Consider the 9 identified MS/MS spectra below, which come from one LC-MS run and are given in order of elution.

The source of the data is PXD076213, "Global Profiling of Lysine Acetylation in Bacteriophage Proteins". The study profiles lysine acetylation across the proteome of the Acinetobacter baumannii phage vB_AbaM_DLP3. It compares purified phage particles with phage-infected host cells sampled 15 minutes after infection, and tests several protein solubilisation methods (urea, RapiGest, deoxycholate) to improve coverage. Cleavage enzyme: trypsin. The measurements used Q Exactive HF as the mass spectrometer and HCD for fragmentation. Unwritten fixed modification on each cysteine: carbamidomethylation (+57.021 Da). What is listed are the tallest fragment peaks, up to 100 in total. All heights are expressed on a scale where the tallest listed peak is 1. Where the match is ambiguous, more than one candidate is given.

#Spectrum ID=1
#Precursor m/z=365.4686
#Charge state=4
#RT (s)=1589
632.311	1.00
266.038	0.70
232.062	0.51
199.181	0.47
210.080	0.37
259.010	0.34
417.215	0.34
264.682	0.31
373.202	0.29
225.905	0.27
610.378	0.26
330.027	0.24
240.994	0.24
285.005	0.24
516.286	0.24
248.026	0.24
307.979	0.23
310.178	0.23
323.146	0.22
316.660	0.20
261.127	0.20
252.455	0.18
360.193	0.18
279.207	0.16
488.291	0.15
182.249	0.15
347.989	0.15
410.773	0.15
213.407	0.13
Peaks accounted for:
310.18	y(2)
632.31	y(6)
316.66	y(6)++
373.20	y(7)++
323.15	internal GAGH
360.19	internal PYV
Peptide: IKPYVLLGAGHYK (90%)
Calculated monoisotopic mass: 1457.8395 Da
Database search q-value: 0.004

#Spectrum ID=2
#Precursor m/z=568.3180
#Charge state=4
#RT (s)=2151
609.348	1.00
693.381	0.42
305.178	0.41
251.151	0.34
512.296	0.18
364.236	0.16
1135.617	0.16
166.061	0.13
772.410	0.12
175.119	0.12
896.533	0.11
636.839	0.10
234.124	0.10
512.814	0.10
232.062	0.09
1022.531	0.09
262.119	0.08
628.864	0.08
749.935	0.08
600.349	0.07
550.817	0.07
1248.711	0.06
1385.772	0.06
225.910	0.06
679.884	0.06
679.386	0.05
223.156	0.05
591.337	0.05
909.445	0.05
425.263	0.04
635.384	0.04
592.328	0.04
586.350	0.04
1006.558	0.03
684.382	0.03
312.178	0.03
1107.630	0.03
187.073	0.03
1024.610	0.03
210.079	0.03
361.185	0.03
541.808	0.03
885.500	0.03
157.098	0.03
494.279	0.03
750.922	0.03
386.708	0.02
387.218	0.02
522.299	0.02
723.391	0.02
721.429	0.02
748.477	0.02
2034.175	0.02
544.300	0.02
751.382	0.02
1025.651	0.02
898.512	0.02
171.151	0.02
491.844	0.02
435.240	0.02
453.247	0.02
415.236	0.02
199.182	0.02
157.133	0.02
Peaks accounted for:
175.12	y(1)
312.18	y(2)
425.26	y(3)
512.30	y(4)
609.35	y(5)
305.18	y(5)++
772.41	y(6)
386.71	y(6)++
885.50	y(7)
251.15	b(2)
364.24	b(3)
635.38	b(6)
748.48	b(7)
522.30	b(10)++
550.82	b(11)++
600.35	b(12)++
628.86	b(13)++
1385.77	b(14)
693.38	b(14)++
749.94	b(15)++
494.28	y(4)-H2O
591.34	y(5)-H2O
592.33	y(5)-NH3
541.81	b(11)-H2O++
684.38	b(14)-H2O++
223.16	a(2)
157.10	internal GV
187.07	internal GE
Peptide: IHLISALHGTGVGELYPSIHR (99%)
Calculated monoisotopic mass: 2269.2331 Da
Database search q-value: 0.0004

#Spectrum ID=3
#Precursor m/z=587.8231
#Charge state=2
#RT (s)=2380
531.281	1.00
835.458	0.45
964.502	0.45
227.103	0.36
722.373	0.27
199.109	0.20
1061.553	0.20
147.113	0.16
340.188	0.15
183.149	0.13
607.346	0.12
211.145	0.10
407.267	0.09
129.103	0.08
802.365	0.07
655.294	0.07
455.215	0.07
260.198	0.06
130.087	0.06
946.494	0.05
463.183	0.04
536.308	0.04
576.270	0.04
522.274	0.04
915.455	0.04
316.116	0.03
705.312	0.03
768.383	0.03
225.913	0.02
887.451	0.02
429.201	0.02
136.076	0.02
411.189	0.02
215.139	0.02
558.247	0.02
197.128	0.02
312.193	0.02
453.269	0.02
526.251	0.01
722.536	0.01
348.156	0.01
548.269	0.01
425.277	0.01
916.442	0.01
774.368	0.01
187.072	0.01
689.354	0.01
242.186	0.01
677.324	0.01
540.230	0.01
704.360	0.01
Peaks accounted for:
147.11	y(1)
260.20	y(2)
407.27	y(3)
536.31	y(4)
607.35	y(5)
722.37	y(6)
835.46	y(7)
964.50	y(8)
1061.55	y(9)
531.28	y(9)++
211.15	b(2)
340.19	b(3)
453.27	b(4)
768.38	b(7)
915.46	b(8)
129.10	y(1)-H2O
130.09	y(1)-NH3
242.19	y(2)-H2O
704.36	y(6)-H2O
946.49	y(8)-H2O
522.27	y(9)-H2O++
183.15	a(2)
312.19	a(3)
425.28	a(4)
887.45	a(8)
187.07	internal DA
199.11	internal PE-CO
227.10	internal PE
316.12	internal DAE
348.16	internal AEF
429.20	internal EIDA
455.22	internal PEID
463.18	internal DAEF
526.25	internal PEIDA
655.29	internal PEIDAE
Peptide: LPEIDAEFLK (99%)
Calculated monoisotopic mass: 1173.6281 Da
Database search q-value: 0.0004

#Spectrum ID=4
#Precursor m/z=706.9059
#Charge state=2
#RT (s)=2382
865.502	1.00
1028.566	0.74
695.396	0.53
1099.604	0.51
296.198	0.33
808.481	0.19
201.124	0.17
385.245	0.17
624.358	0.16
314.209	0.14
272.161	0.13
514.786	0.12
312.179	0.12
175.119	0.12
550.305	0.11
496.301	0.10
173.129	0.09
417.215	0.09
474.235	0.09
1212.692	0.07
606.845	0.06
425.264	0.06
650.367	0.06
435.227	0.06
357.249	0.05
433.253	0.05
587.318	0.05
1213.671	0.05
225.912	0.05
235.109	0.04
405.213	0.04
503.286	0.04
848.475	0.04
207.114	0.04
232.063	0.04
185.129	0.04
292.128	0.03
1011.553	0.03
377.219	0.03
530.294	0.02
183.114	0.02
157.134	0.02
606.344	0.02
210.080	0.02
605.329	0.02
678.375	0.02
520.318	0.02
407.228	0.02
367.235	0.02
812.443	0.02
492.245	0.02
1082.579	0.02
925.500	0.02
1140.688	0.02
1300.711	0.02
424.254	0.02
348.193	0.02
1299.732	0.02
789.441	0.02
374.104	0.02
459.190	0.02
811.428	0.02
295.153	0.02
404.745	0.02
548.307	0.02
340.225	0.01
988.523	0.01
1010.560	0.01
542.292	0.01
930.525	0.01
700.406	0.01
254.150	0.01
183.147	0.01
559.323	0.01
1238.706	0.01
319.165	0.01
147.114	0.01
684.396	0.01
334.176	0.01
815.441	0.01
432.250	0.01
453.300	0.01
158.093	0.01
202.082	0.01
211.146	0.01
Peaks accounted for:
175.12	y(1)
312.18	y(2)
425.26	y(3)
496.30	y(4)
624.36	y(5)
695.40	y(6)
808.48	y(7)
404.75	y(7)++
865.50	y(8)
433.25	y(8)++
1028.57	y(9)
514.79	y(9)++
1099.60	y(10)
550.31	y(10)++
1212.69	y(11)
606.85	y(11)++
1299.73	y(12)
650.37	y(12)++
201.12	b(2)
314.21	b(3)
385.25	b(4)
548.31	b(5)
605.33	b(6)
1238.71	b(12)
158.09	y(1)-NH3
295.15	y(2)-NH3
678.38	y(6)-NH3
848.48	y(8)-NH3
1011.55	y(9)-NH3
1082.58	y(10)-NH3
183.11	b(2)-H2O
296.20	b(3)-H2O
367.24	b(4)-H2O
530.29	b(5)-H2O
587.32	b(6)-H2O
700.41	b(7)-H2O
173.13	a(2)
357.25	a(4)
520.32	a(5)
157.13	internal IA-CO
185.13	internal IA
207.11	internal AY-CO
235.11	internal AY
254.15	internal SIA-H2O
272.16	internal SIA
292.13	internal AYG
334.18	internal YGI
348.19	internal IAY
405.21	internal IAYG
435.23	internal SIAY
Peptide: LSIAYGIAQALHR (99%)
Calculated monoisotopic mass: 1411.7936 Da
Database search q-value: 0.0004

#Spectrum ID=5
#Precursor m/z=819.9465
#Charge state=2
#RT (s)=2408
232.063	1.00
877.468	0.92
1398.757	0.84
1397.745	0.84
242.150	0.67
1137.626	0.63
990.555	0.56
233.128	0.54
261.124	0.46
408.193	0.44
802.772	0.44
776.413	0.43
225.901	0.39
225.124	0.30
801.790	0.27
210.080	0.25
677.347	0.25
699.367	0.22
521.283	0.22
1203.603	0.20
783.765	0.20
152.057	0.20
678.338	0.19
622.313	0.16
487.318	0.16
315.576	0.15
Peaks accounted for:
677.35	y(6)
776.41	y(7)
877.47	y(8)
990.56	y(9)
1137.63	y(10)
1397.75	y(12)
699.37	y(12)++
242.15	b(2)
225.12	b(2)-NH3
233.13	internal PY-CO
261.12	internal PY
408.19	internal PYF
1398.76	y(12) M+1
Peptide: LQPYFITVSNIESK (90%)
Calculated monoisotopic mass: 1637.8665 Da
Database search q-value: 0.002

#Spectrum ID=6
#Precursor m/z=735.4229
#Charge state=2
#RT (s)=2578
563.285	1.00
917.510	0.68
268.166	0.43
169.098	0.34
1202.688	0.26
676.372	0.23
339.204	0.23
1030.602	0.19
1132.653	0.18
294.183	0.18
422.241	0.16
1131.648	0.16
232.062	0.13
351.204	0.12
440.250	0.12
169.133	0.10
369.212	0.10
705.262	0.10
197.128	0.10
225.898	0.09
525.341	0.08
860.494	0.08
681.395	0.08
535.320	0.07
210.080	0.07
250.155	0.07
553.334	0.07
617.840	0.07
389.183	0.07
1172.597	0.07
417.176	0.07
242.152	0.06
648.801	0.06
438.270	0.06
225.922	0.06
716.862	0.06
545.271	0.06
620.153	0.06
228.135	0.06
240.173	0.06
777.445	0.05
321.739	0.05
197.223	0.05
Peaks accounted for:
294.18	y(2)
563.29	y(5)
676.37	y(6)
860.49	y(8)
917.51	y(9)
1030.60	y(10)
1131.65	y(11)
1202.69	y(12)
169.10	b(2)
268.17	b(3)
339.20	b(4)
440.25	b(5)
553.33	b(6)
681.40	b(8)
545.27	y(5)-H2O
250.16	b(3)-H2O
422.24	b(5)-H2O
535.32	b(6)-H2O
240.17	a(3)
525.34	a(6)
169.13	internal PV-CO
197.13	internal PV
242.15	internal IGA
417.18	internal PGDF
1132.65	y(11) M+1
Peptide: APVATIGAILPGDFK (99%)
Calculated monoisotopic mass: 1468.8290 Da
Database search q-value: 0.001

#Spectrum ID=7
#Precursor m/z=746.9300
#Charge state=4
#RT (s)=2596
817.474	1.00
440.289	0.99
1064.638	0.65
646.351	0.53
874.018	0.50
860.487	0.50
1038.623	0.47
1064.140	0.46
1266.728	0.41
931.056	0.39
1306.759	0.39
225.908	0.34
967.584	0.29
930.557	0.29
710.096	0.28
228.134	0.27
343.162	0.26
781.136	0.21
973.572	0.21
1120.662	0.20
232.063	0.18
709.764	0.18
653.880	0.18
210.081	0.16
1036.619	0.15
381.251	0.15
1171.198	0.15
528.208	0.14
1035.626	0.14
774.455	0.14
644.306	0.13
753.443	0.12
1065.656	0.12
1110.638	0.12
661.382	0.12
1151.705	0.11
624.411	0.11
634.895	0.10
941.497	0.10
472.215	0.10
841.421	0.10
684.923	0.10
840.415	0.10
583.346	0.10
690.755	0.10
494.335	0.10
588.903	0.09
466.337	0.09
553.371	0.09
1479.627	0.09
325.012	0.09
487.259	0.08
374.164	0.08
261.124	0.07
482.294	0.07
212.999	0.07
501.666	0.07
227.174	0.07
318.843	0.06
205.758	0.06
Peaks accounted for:
646.35	y(6)
860.49	y(8)
973.57	y(9)
1110.64	y(10)
1306.76	y(12)
653.88	y(12)++
753.44	y(14)++
817.47	y(16)++
874.02	y(17)++
930.56	y(18)++
1035.63	y(20)++
690.76	y(20)+++
1064.14	y(21)++
709.76	y(21)+++
1120.66	y(22)++
1171.20	y(23)++
781.14	y(23)+++
644.31	b(7)
528.21	b(6)-NH3
840.42	b(9)-H2O
841.42	b(9)-NH3
227.17	internal IL
381.25	internal IGPI
494.34	internal PILLG
710.10	y(21)+++ M+1
931.06	y(18)++ M+1
1064.64	y(21)++ M+1
Peptide: ATSGNNVTIGPILLGAAKPVHILTPTATTR (90%)
Calculated monoisotopic mass: 2983.6819 Da
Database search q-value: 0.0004
Probably co-isolated: NIDIATELALPPVK/2 at m/z 747.43, with b(2) 228.13, b(3) 343.16, y(4) 440.29, y(5) 553.37, y(6) 624.41, b(9) 941.50, y(9) 967.58, y(10) 1038.62, y(11) 1151.71, y(12) 1266.73

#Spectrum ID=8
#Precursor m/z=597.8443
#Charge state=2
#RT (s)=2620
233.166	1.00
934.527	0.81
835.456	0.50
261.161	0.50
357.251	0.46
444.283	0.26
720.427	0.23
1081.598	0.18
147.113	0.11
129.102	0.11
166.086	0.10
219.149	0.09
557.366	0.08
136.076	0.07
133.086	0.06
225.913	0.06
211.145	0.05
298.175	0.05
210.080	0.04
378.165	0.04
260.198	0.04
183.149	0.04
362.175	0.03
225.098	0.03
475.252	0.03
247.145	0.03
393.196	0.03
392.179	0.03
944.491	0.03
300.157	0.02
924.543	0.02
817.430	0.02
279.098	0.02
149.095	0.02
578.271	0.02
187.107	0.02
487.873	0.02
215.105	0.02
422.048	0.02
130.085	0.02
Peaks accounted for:
147.11	y(1)
260.20	y(2)
357.25	y(3)
444.28	y(4)
557.37	y(5)
720.43	y(6)
835.46	y(7)
934.53	y(8)
1081.60	y(9)
261.16	b(2)
475.25	b(4)
129.10	y(1)-H2O
130.09	y(1)-NH3
233.17	a(2)
183.15	internal PL-CO
187.11	internal VD-CO
211.15	internal PL
215.11	internal VD
219.15	internal FV-CO
247.15	internal FV
279.10	internal DY
298.18	internal LSP
362.18	internal FVD
378.17	internal VDY
136.08	imm(Y)
Peptide: LFVDYLSPLK (99%)
Calculated monoisotopic mass: 1193.6696 Da
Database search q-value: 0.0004

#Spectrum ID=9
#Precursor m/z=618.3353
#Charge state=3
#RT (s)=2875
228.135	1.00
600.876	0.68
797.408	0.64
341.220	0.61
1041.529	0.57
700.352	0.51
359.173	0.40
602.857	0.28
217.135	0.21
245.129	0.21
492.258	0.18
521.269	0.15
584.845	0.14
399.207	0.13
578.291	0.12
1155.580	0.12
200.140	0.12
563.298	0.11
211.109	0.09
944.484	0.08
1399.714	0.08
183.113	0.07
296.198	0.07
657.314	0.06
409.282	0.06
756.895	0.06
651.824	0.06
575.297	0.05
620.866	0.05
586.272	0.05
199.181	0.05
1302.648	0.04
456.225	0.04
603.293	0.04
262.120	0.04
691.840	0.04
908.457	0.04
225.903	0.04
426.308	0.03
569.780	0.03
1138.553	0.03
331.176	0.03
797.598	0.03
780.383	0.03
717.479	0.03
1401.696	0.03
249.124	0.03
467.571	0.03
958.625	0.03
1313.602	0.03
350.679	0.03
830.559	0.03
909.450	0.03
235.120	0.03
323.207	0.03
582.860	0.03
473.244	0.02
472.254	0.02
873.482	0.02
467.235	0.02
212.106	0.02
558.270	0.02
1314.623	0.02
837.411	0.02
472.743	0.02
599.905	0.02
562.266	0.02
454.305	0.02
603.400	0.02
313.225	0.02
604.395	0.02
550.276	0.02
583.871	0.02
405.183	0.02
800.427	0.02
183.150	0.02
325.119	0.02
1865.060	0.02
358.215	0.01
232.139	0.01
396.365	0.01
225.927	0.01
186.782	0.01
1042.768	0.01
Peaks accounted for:
232.14	y(2)
492.26	y(4)
563.30	y(5)
700.35	y(6)
350.68	y(6)++
797.41	y(7)
399.21	y(7)++
944.48	y(8)
472.74	y(8)++
1041.53	y(9)
521.27	y(9)++
1155.58	y(10)
578.29	y(10)++
1302.65	y(11)
651.82	y(11)++
756.90	y(13)++
228.14	b(2)
341.22	b(3)
454.31	b(4)
780.38	y(7)-NH3
1138.55	y(10)-NH3
569.78	y(10)-NH3++
691.84	y(12)-NH3++
211.11	b(2)-NH3
323.21	b(3)-H2O
200.14	a(2)
313.23	a(3)
426.31	a(4)
212.11	internal NP
217.14	internal PF-CO
235.12	internal PH
245.13	internal PF
262.12	internal FN
358.22	internal IPF
359.17	internal PFN
456.23	internal PFNP
472.25	internal IPFN
550.28	internal PFPHA
603.29	internal PFNPF
473.24	y(8)++ M+1
Peptide: INLIPFNPFPHAPYGR (99%)
Calculated monoisotopic mass: 1851.9784 Da
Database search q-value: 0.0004